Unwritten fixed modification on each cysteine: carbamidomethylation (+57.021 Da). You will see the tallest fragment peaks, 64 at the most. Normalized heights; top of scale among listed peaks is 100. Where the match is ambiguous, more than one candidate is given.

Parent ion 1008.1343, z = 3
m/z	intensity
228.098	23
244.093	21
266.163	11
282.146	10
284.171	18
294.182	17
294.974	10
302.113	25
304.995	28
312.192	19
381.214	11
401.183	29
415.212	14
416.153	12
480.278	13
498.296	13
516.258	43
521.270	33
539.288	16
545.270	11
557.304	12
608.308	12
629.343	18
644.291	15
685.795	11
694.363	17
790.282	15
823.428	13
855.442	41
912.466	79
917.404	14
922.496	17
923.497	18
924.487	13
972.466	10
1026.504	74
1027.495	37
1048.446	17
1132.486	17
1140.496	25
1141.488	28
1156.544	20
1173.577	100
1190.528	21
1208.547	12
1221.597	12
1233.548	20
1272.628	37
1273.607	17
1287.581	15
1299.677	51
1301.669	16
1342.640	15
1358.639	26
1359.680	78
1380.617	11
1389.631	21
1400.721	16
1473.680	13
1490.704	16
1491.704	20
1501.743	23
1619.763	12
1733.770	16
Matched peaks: 284.171 is y2; 415.212 is y3; 516.258 is y4; 629.343 is y5; 855.442 is y7; 912.466 is y8; 1026.504 is y9; 1173.577 is y10; 1272.628 is y11; 1359.680 is y12; 1490.704 is y13; 1619.763 is y14; 1733.770 is y15; 1140.496 is y19(2+); 1233.548 is y21(2+); 557.304 is b6; 266.163 is y2-H2O; 1156.544 is y10-NH3; 1342.640 is y12-NH3; 1473.680 is y13-NH3; 1380.617 is y24-NH3(2+); 228.098 is b3-H2O; 539.288 is b6-H2O; 244.093 is NE internal; 294.182 is PTL-H2O internal; 312.192 is PTL internal; 498.296 is PTLSV internal; 1491.704 is y13 13C
Best match: GSTPTLSVWNDMNEMSVFNGPEITMHK, 99%
Modifications: none
Theoretical neutral mass: 3021.3671 Da
Matched intensity: 55%
Bonds covered: 15 of 26
Neutral mass: 3021.381 Da

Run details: The protease used was trypsin. Run on Q Exactive HF-X, fragmented with HCD.